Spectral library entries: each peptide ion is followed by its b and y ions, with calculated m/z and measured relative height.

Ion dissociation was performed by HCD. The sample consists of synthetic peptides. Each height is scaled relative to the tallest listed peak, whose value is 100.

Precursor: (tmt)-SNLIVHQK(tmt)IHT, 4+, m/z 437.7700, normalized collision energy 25
> m/z 120.07; rel 5; ion y1
> m/z 257.12; rel 9; ion y2
> m/z 317.20; rel 2; ion b1
> m/z 331.53; rel 7; ion y6+++
> m/z 364.24; rel 1; ion y4++
> m/z 364.56; rel 8; ion y7+++
> m/z 370.21; rel 2; ion y3
> m/z 402.25; rel 6; ion y8+++
> m/z 428.27; rel 10; ion y5++
> m/z 431.25; rel 47; ion b2
> m/z 447.27; rel 3; ion b6++
> m/z 460.29; rel 9; ion b8+++
> m/z 496.80; rel 56; ion y6++
> m/z 497.99; rel 27; ion b9+++
> m/z 511.30; rel 3; ion b7++
> m/z 543.67; rel 11; ion b10+++
> m/z 544.33; rel 89; ion b3
> m/z 546.33; rel 100; ion y7++
> m/z 602.87; rel 19; ion y8++
> m/z 657.41; rel 25; ion b4
> m/z 659.41; rel 2; ion y9++
> m/z 727.47; rel 3; ion y4
> m/z 756.48; rel 5; ion b5
> m/z 855.52; rel 4; ion y5

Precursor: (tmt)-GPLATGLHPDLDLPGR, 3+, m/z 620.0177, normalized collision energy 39
> m/z 175.12; rel 15; ion y1
> m/z 232.14; rel 2; ion y2
> m/z 287.19; rel 8; ion b1
> m/z 329.19; rel 33; ion y3
> m/z 384.24; rel 2; ion b2
> m/z 441.74; rel 16; ion y8++
> m/z 442.28; rel 100; ion y4
> m/z 488.79; rel 13; ion b8++
> m/z 497.33; rel 19; ion b3
> m/z 510.27; rel 9; ion y9++
> m/z 557.30; rel 12; ion y5
> m/z 568.37; rel 21; ion b4
> m/z 594.83; rel 7; ion b10++
> m/z 669.41; rel 12; ion b5
> m/z 670.39; rel 38; ion y6
> m/z 708.89; rel 11; ion b12++
> m/z 726.43; rel 83; ion b6
> m/z 765.43; rel 1; ion b13++
> m/z 785.42; rel 17; ion y7
> m/z 786.43; rel 6; ion y15++
> m/z 839.52; rel 66; ion b7
> m/z 882.47; rel 84; ion y8
> m/z 976.58; rel 6; ion b8
> m/z 1019.53; rel 5; ion y9
> m/z 1189.63; rel 1; ion y11

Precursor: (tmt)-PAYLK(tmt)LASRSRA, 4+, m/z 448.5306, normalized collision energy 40
> m/z 246.16; rel 3; ion y2
> m/z 288.66; rel 5; ion y5++
> m/z 333.19; rel 13; ion y3
> m/z 398.26; rel 79; ion b2
> m/z 465.29; rel 11; ion y10+++
> m/z 488.97; rel 11; ion y11+++
> m/z 489.29; rel 7; ion y4
> m/z 516.34; rel 100; ion b5++
> m/z 561.32; rel 91; ion b3
> m/z 572.88; rel 10; ion b6++
> m/z 576.32; rel 7; ion y5
> m/z 608.40; rel 6; ion b7++
> m/z 615.90; rel 6; ion y9++
> m/z 647.36; rel 4; ion y6
> m/z 674.41; rel 17; ion b4
> m/z 697.43; rel 19; ion y10++
> m/z 732.95; rel 17; ion y11++

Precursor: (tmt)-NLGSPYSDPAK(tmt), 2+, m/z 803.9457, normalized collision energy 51
> m/z 344.21; rel 100; ion b1
> m/z 376.28; rel 35; ion y1
> m/z 447.31; rel 13; ion y2
> m/z 457.30; rel 25; ion b2
> m/z 514.32; rel 29; ion b3
> m/z 544.37; rel 33; ion y3
> m/z 601.35; rel 12; ion b4

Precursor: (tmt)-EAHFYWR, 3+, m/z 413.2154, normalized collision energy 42
> m/z 175.12; rel 36; ion y1
> m/z 284.16; rel 6; ion b3++
> m/z 359.21; rel 100; ion b1
> m/z 361.20; rel 17; ion y2
> m/z 404.70; rel 1; ion y5++
> m/z 430.25; rel 70; ion b2
> m/z 524.26; rel 22; ion y3
> m/z 567.31; rel 10; ion b3
> m/z 671.33; rel 16; ion y4